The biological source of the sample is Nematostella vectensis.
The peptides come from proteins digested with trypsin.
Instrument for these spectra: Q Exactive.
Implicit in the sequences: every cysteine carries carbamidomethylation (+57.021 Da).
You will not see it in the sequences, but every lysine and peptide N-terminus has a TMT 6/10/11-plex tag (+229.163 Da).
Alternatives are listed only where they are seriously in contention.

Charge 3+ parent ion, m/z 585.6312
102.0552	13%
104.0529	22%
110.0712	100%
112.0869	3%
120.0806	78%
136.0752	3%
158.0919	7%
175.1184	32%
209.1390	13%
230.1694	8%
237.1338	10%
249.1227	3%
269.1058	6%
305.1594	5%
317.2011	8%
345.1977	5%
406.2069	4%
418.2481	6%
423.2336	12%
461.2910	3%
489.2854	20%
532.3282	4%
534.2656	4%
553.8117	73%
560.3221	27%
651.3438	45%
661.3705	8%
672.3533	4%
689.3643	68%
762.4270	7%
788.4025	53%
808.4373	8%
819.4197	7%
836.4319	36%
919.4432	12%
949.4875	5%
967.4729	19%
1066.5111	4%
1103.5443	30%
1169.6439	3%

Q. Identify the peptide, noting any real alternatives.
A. STAAEFMHVETFR [99%]

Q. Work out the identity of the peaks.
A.
- 110.0712: imm(H)
- 120.0806: imm(F)
- 689.3643: b5+
- 788.4025: y6+
- 651.3438: y5+
- 836.4319: b6+
- 175.1184: y1+
- 560.3221: b4+
- 104.0529: imm(M)
- 489.2854: b3+
- 967.4729: b7+
- 102.0552: imm(E)
- 209.1390: HV-CO internal
- 423.2336: y3+
- 919.4432: y7+
- 237.1338: HV internal
- 808.4373: a6+
- 661.3705: a5+
- 230.1694: cleaved tag
- 317.2011: b1+
- 158.0919: y1-NH3+
- 269.1058: MH internal
- 418.2481: b2+
- 305.1594: y2-NH3+
- 1066.5111: y8+
- 534.2656: y4-H2O+
- 406.2069: y3-NH3+
- 532.3282: a4+
- 112.0869: imm(R-NH3)
- 249.1227: TF internal
- 461.2910: a3+

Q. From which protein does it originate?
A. Alpha-N-acetylglucosaminidase (NEMVEDRAFT_v1g89359, A7RQ06), residues 483 to 495.

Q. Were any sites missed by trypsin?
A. Missed sites: 0.

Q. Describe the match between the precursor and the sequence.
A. Taking 585.6293 as the calculated m/z, the error equals +3.3 ppm.